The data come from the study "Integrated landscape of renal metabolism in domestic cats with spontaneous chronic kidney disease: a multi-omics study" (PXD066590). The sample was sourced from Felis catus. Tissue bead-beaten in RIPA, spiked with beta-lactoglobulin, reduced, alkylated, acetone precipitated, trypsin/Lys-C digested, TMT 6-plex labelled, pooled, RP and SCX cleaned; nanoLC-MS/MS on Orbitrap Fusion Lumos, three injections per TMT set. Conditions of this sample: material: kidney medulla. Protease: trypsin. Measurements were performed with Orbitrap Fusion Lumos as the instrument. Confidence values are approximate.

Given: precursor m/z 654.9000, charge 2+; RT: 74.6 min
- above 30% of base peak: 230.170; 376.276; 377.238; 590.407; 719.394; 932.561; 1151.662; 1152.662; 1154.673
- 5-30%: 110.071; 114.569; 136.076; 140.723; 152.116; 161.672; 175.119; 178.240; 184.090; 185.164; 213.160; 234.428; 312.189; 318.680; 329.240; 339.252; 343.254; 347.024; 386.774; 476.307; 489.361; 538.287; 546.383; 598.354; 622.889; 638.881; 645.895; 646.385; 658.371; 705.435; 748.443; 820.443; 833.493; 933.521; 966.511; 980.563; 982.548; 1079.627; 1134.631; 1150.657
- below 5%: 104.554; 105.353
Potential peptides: {"(tmt)-FVQDTLK(tmt)": "99%"}
Elemental formula: C55[13C]8H103N11[15N]2O16 | Precursor error: -0.0 ppm | Bonds covered: 6 of 6 | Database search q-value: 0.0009 | Source protein: Trafficking protein particle complex subunit (TRAPPC3, A0ABI7YB05) | Location: 158-164 | Organism: Felis catus
Peaks accounted for: {"230.17": "tag ion", "376.28": "y1", "377.24": "b1", "476.31": "b2", "489.36": "y2", "590.41": "y3", "645.90": "precursor-H2O++", "646.39": "precursor-NH3++", "705.44": "y4", "719.39": "b4", "820.44": "b5", "833.49": "y5", "932.56": "y6", "933.52": "b6"}